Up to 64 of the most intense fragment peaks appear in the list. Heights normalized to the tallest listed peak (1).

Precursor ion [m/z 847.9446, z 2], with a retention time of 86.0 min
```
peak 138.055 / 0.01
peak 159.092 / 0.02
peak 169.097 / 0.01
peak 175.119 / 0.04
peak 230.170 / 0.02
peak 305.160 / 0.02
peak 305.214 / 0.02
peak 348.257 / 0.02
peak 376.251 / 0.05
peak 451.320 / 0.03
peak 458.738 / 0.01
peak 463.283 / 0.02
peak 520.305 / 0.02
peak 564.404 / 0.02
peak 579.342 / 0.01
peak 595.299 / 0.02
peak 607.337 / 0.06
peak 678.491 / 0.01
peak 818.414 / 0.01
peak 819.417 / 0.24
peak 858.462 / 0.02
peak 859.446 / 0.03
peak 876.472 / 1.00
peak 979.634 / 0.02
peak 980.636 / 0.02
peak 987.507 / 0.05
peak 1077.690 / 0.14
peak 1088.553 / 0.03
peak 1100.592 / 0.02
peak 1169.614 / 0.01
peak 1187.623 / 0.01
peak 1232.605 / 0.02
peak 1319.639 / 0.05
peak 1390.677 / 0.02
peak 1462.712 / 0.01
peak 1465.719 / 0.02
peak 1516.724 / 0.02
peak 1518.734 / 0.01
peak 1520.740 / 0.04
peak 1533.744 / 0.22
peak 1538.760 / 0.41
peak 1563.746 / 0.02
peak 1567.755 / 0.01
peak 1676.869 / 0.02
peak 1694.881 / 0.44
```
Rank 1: [TMTpro]-ASGSPDPAISWFR 99%
PTMs: a TMTpro tag on the N-terminus; Calculated monoisotopic mass: 1693.8749 Da; Precursor mass error: -0.1 ppm; Intensity explained: 67%; Bonds covered: 9 of 12; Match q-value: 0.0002; Precursor neutral mass: 1693.875 Da; Residues whose order the peaks leave open: P5-D6, P7-A8, W11-F12
Peaks accounted for: 175.119 (y(1)), 595.299 (y(4)), 876.472 (y(7)), 1088.553 (y(9)), 1232.605 (y(11)), 1319.639 (y(12)), 376.251 (b(1)), 463.283 (b(2)), 520.305 (b(3)), 607.337 (b(4)), 819.417 (b(6)), 987.507 (b(8)), 1100.592 (b(9)), 1187.623 (b(10)), 305.160 (y(2)-NH3), 858.462 (y(7)-H2O), 859.446 (y(7)-NH3), 1169.614 (b(10)-H2O), 348.257 (a(1)), 579.342 (a(4)), 1694.881 (precursor), 169.097 (internal PA), 159.092 (imm. W), 305.214 (tag ion)

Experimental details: The sample originates from Rattus norvegicus. The sample: material: hippocampus; time: young adult (8 weeks old at start); tmt mix: ethanol gavage and water gavage rats; fraction: 5. Enzymatic digestion was performed using trypsin. Mass spectrometer used: Q Exactive HF.